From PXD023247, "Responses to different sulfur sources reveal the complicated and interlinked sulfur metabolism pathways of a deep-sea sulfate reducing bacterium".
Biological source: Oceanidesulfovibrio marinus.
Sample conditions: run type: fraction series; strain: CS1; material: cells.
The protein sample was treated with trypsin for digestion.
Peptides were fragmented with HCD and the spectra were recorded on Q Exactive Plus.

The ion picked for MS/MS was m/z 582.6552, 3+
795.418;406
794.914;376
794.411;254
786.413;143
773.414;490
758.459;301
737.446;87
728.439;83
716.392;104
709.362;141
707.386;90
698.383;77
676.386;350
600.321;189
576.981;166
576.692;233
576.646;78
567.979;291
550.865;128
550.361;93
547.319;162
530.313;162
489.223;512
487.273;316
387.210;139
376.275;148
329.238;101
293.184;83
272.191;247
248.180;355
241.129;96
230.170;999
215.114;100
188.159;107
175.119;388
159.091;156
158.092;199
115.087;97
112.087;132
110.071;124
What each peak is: 230.170 cleaved tag, 773.414 y7, 175.119 y1, 487.273 b6 2+, 158.092 y1-NH3, 600.321 b8 2+, 576.981 p-NH3 3+, 547.319 y5, 530.313 b3, 159.091 imm(W), 786.413 b12 2+, 709.362 y12 2+, 387.210 y7 2+, 112.087 imm(R-NH3), 716.392 b4, 329.238 b1, 215.114 y2-NH3, 707.386 b10 2+, 576.646 p-H2O 3+, 698.383 b4-H2O
Potential peptides: {"[TMT6plex]-VNSWTRPELTTGR": "very strong, 99%"}
Theoretical neutral mass: 1744.9423 Da | Precursor error: +0.8 ppm | Share of listed intensity explained: 50% | Backbone bonds with an ion: 7 of 12 | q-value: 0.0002 | From protein: DNA mismatch repair protein MutS (mutS, A0A6P1ZJL9) | Organism: Oceanidesulfovibrio marinus | Measured neutral mass: 1744.944 Da | Residues the ladder does not order: N2-S3, T5-R6, P7-E8, L9-T10, T11-G12